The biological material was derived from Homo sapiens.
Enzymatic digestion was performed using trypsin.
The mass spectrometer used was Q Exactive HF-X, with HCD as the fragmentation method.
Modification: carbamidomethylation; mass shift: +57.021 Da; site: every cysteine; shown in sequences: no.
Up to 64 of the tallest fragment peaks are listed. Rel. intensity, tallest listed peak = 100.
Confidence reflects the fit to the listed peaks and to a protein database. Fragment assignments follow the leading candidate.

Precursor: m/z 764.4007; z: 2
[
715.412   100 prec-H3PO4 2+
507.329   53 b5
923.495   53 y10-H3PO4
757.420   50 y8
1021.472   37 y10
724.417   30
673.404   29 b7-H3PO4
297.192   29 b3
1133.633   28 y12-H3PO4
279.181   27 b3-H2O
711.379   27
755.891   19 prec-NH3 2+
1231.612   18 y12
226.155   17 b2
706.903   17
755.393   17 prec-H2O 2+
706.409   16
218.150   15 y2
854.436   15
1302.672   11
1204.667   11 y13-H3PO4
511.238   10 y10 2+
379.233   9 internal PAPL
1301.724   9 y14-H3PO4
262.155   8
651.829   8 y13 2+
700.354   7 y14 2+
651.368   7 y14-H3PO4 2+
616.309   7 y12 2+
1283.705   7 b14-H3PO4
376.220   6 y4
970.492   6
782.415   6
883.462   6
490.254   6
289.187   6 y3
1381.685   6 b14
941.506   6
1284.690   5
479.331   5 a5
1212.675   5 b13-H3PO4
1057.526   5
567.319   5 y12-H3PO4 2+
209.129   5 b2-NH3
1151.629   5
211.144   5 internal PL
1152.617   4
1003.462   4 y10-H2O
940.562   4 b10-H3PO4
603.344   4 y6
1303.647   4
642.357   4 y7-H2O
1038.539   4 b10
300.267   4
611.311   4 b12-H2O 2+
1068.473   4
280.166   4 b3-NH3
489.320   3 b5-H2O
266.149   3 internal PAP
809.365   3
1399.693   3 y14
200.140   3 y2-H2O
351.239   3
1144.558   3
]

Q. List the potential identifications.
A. {"KPAPLPS(ph)PGLNSAAK": "confident, 99%"}